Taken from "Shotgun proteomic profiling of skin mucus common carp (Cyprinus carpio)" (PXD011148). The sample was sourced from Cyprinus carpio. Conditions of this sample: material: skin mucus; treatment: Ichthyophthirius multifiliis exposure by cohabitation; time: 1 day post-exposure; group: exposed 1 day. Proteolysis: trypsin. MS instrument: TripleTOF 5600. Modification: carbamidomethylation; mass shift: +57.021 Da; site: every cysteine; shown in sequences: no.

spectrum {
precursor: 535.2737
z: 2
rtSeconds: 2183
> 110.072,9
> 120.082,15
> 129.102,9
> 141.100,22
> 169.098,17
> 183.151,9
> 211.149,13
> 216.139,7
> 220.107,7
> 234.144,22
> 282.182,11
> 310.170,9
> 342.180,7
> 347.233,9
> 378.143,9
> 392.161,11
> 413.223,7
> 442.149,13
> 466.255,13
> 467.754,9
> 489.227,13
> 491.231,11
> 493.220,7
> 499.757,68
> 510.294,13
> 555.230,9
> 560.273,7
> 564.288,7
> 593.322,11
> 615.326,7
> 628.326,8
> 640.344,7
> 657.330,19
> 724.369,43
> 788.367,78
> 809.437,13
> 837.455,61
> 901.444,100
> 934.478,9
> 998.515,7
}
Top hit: APLMM(ox)YISK, near certain
Elemental formula: C48H80N10O13S2
Mass error: -1.8 ppm
Intensity explained: 57%
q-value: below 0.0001
Precursor neutral mass: 1068.533 Da
Interpreted peaks:
y1-H2O: 129.102
a2: 141.100
b2: 169.098
y2-H2O: 216.139
y2: 234.144
b3: 282.182
y3: 347.233
b4: 413.223
int. MM(ox)Y: 442.149
y8(2+): 499.757
y4: 510.294
int. LMM(ox)Y: 555.230
y5: 657.330
y6-CH4SO: 724.369
y6: 788.367
y7-CH4SO: 837.455
y8: 998.515